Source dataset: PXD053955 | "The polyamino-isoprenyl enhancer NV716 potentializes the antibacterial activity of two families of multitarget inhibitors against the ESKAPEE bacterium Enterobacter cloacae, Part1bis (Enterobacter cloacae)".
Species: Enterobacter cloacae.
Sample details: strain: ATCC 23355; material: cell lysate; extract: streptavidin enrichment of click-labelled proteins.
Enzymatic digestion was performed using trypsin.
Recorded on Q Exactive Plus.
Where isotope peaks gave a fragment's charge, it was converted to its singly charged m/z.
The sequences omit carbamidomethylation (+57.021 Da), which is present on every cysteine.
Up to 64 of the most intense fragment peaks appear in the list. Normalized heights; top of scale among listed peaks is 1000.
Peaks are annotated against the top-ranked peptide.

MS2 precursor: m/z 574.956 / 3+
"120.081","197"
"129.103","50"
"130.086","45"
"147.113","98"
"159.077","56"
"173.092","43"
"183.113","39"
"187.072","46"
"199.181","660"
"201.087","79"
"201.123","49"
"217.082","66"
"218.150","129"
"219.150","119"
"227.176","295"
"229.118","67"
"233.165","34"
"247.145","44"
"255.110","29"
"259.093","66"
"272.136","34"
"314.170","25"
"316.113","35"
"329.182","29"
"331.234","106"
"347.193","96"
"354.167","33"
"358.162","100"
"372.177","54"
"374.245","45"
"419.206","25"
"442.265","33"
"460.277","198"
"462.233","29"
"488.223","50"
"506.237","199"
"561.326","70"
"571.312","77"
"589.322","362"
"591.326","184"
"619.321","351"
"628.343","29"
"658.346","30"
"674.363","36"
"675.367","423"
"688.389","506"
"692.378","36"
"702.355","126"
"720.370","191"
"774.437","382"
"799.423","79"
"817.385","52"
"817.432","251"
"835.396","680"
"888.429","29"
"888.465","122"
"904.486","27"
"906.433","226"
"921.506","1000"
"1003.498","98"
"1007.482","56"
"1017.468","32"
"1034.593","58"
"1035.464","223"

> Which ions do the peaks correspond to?
- y1+, 147.113
- y2+, 218.150
- y3+, 331.234
- y4+, 460.277
- y5+, 589.322
- y6+, 688.389
- y7+, 817.432
- y8+, 888.465
- y9+, 1003.498
- b2+, 272.136
- b3+, 419.206
- b4+, 506.237
- b5+, 619.321
- b6+, 720.370
- b7+, 835.396
- b8+, 906.433
- y1-H2O+, 129.103
- y1-NH3+, 130.086
- y2-NH3+, 201.123
- y4-H2O+, 442.265
- y5-H2O+, 571.312
- y7-H2O+, 799.423
- b2-NH3+, 255.110
- b4-H2O+, 488.223
- b6-H2O+, 702.355
- b7-H2O+, 817.385
- b8-H2O+, 888.429
- b9-H2O+, 1017.468
- a5+, 591.326
- a6+, 692.378
- internal DA-CO, 159.077
- internal AE-CO, 173.092
- internal DA, 187.072
- internal AE, 201.087
- internal TD, 217.082
- internal EV, 229.118
- internal EE, 259.093
- internal ELA, 314.170
- internal DAE, 316.113
- internal EEL-H2O, 354.167
- internal EVE, 358.162
- internal EEL, 372.177
- immonium F, 120.081

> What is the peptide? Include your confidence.
DRFSLTDAEVEELAK - 99%